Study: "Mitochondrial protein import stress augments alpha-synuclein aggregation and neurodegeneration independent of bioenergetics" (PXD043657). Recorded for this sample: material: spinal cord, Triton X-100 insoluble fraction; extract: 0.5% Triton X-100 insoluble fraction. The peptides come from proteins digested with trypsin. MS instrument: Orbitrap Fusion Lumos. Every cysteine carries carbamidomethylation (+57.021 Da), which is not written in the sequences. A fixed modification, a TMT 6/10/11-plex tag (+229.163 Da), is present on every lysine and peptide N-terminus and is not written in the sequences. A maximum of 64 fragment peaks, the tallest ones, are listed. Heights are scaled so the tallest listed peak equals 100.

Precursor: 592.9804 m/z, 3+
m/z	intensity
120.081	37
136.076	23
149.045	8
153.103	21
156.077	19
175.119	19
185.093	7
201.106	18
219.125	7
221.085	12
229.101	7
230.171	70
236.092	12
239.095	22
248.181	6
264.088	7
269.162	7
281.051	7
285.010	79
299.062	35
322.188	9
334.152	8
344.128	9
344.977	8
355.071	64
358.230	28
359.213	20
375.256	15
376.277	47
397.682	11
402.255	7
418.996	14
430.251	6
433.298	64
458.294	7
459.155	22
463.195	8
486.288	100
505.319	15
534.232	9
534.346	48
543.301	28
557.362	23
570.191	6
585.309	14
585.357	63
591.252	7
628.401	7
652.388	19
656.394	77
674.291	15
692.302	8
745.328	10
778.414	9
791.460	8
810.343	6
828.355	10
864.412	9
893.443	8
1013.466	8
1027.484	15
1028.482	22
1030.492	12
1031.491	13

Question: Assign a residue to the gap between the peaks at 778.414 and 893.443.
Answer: The interval measures 115.029 and matches aspartate (D), residue mass 115.027.

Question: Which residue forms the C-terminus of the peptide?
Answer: Lysine, K.

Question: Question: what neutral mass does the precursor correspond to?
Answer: 1775.919 Da, found by subtracting 1.00728 from the m/z and multiplying the difference by 3.

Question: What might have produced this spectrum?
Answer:
1. QQVAPMDDETGK	near certain, 99%

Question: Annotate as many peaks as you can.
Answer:
m/z 376.277: y_1 +K
m/z 433.298: y_2 +G
m/z 534.346: y_3 +T
m/z 778.414: y_5 +DE
m/z 893.443: y_6 +D
m/z 358.230: b_1 +Q
m/z 486.288: b_2 +Q
m/z 585.357: b_3 +V
m/z 656.394: b_4 +A
m/z 458.294: a_2
m/z 557.362: a_3
m/z 628.401: a_4
m/z 344.128: internal-PMD
m/z 459.155: internal-PMDD
m/z 230.171: cleaved tag

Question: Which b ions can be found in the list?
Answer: b1, b2, b3 and b4.